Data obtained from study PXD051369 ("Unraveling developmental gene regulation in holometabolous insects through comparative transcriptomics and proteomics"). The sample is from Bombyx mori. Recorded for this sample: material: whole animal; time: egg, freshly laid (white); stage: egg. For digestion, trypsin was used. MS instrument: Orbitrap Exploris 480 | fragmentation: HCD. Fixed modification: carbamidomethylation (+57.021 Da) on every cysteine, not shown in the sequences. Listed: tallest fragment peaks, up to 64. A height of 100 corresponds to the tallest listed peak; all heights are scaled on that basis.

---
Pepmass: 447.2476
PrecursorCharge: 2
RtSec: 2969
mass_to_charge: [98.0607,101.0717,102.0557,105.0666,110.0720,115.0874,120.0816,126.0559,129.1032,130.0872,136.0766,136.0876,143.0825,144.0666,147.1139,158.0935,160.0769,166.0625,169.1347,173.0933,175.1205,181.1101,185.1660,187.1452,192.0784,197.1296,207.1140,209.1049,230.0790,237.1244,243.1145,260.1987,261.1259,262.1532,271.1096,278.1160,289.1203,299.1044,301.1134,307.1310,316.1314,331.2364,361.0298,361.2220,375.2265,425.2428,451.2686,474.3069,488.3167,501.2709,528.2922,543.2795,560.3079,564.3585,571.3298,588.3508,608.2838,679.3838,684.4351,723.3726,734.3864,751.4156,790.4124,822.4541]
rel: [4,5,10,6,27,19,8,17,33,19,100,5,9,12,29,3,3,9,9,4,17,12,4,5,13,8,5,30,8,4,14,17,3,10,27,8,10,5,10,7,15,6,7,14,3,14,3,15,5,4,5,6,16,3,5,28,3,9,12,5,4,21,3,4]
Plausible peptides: {"AAYNLVSR": "99%"}
Mods: none
Theoretical neutral mass: 892.4767 Da
Explained intensity: 33%
Backbone bonds with an ion: 7 of 7
Neutral mass: 892.481 Da
Peak assignments: {"a(2)": 115.0874, "Y immonium": 136.0766, "b(2)": 143.0825, "y(1)-17": 158.0935, "y(1)": 175.1205, "y(2)": 262.1532, "y(3)": 361.2220, "y(4)": 474.3069, "y(5)-17": 571.3298, "y(5)": 588.3508, "y(6)-17": 734.3864, "y(6)": 751.4156, "y(7)": 822.4541}